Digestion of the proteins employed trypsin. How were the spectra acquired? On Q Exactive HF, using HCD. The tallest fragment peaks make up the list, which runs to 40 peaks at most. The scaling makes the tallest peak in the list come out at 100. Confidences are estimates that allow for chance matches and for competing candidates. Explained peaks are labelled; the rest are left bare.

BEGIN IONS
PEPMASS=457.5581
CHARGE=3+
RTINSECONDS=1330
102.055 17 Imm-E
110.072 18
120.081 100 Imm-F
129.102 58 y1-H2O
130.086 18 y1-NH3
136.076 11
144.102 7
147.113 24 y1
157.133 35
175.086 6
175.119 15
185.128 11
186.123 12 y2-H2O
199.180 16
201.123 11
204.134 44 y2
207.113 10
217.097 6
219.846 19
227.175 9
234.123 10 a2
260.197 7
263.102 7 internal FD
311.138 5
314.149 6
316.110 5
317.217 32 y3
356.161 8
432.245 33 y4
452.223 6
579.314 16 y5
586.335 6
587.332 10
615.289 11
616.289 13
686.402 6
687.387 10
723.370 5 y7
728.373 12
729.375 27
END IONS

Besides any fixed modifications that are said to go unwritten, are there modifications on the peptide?
Nope.

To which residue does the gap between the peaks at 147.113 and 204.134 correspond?
Subtraction gives 57.021, which matches the residue mass of glycine (G) (57.021).

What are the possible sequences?
NFKEEGSFDLGK
How sure: 99%

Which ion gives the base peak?
m/z 120.081 is labelled Imm-F, which refers to the immonium ion of phenylalanine.